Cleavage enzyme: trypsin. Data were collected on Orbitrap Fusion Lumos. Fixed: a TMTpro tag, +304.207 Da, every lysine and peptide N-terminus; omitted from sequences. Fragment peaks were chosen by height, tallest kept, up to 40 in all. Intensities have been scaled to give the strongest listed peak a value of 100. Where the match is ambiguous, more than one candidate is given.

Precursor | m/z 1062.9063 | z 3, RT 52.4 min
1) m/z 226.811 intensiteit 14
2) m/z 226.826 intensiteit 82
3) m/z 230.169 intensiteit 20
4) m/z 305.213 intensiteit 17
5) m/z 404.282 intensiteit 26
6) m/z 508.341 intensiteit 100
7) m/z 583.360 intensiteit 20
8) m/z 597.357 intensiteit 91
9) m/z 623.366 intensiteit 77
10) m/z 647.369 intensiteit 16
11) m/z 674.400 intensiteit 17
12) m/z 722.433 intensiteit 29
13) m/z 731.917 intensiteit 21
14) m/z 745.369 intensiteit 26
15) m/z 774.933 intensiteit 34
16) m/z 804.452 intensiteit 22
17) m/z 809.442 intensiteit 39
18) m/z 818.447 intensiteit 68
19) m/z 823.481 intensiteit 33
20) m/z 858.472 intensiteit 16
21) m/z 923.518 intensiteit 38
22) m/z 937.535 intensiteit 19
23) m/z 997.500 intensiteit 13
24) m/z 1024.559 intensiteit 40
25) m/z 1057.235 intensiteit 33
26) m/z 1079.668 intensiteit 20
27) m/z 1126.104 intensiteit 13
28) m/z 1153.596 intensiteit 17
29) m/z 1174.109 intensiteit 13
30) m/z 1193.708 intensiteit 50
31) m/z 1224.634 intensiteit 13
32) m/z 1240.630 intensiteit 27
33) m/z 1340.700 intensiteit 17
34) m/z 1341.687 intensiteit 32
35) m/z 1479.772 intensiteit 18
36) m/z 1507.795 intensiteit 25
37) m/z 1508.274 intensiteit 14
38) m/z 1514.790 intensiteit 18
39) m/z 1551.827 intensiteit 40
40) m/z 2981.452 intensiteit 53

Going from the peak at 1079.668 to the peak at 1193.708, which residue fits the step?
A gap of 114.040 fits asparagine (N), residue mass 114.043.

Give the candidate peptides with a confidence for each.
VENKNPGNSSPITSESNTVDGK - near certain, 99%

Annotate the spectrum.
305.213 tag ion, 404.282 b1+, 508.341 y2+, 597.357 b5++, 623.366 y3+, 647.369 b3+, 674.400 b7++, 722.433 y4+, 774.933 b9++, 809.442 b10-H2O++, 818.447 b10++, 823.481 y5+, 858.472 b11-NH3++, 923.518 b12++, 937.535 y6+, 997.500 y17++, 1024.559 y7+, 1057.235 prec-NH3+++, 1079.668 b4+, 1153.596 y8+, 1174.109 b17-NH3++, 1193.708 b5+, 1224.634 b18-NH3++, 1240.630 y9+, 1341.687 y10+, 1551.827 y12+

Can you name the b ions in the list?
b1, b3, b4, b5, b7, b9, b10 and b12.

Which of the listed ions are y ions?
y2, y3, y4, y5, y6, y7, y8, y9, y10, y12 and y17.

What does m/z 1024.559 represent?
At m/z 1024.559: y7+, corresponding to the last 7 residues (SNTVDGK), charge 1+.